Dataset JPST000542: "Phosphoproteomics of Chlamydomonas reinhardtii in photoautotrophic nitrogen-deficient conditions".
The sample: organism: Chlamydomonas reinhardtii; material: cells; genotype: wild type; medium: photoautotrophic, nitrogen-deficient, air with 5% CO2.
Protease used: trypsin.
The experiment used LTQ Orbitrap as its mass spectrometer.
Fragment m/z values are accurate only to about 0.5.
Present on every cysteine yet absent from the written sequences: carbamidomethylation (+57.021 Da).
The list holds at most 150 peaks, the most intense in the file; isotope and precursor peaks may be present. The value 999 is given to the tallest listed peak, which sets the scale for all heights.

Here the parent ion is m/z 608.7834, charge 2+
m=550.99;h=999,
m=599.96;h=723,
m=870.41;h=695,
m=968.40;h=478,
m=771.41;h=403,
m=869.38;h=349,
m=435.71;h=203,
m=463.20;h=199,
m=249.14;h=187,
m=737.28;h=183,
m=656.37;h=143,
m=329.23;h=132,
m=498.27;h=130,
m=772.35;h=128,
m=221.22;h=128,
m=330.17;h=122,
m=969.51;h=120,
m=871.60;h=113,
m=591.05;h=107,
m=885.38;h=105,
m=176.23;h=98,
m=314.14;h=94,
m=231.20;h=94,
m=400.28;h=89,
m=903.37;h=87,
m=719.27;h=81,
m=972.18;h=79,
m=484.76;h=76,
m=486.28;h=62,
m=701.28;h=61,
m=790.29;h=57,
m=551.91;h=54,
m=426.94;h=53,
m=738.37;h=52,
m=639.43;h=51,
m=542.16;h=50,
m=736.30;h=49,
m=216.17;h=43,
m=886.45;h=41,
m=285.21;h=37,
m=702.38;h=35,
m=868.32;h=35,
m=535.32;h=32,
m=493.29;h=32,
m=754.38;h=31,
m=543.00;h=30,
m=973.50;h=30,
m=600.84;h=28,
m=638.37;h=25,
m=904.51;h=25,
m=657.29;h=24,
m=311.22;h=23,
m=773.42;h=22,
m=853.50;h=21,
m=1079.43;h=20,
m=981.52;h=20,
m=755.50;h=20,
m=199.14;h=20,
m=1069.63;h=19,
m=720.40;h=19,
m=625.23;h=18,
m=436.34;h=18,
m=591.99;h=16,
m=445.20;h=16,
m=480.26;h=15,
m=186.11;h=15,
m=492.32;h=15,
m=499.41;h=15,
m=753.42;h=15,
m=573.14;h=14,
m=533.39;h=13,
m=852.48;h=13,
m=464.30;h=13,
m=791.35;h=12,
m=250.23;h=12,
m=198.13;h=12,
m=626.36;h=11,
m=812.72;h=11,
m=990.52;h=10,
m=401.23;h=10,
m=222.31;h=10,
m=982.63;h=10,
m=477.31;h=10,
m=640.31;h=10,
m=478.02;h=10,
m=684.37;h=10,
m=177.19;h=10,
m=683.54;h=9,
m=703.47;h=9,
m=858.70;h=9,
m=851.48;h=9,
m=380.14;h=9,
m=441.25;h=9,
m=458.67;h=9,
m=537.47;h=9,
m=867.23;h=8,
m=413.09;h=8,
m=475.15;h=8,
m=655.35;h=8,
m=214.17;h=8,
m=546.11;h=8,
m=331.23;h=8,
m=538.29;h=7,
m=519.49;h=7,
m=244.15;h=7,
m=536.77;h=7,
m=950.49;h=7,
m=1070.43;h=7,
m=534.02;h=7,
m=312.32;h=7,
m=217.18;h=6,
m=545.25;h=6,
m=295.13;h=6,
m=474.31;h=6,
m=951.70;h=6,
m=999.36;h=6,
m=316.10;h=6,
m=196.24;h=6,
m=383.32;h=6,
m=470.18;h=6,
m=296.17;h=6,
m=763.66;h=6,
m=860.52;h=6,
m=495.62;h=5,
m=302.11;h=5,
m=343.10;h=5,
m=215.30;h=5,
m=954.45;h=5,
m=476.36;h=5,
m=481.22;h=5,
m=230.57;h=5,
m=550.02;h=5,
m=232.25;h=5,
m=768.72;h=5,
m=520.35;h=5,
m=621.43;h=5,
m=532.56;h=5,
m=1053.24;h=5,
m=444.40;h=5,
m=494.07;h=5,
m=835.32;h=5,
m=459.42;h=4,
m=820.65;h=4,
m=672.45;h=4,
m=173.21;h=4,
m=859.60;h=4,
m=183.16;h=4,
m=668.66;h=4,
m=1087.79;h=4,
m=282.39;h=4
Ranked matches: {"FTVDQQALS[Phospho]K": "secure"}
Intensity explained: 63%
Backbone bonds with an ion: 7 of 9
Neutral mass: 1215.552 Da
Order taken from the database: S9-K10
Assigned peaks: 314.14 (y2), 498.27 (y4), 754.38 (y6), 869.38 (y7), 968.40 (y8), 484.76 (y8^2), 535.32 (y9^2), 249.14 (b2), 463.20 (b4), 719.27 (b6), 790.29 (b7), 903.37 (b8), 216.17 (y2-98), 329.23 (y3-98), 400.28 (y4-98), 656.37 (y6-98), 736.30 (y6-18), 737.28 (y6-17), 771.41 (y7-98), 870.41 (y8-98), 486.28 (y9-98^2), 231.20 (b2-18), 701.28 (b6-18), 885.38 (b8-18), 221.22 (a2), 599.96 (precursor-18^2), 401.23 (y4-98 M+1), 464.30 (b4 M+1), 499.41 (y4 M+1), 657.29 (y6-98 M+1), 720.40 (b6 M+1), 738.37 (y6-17 M+1), 755.50 (y6 M+1), 791.35 (b7 M+1), 871.60 (y8-98 M+1), 904.51 (b8 M+1), 969.51 (y8 M+1)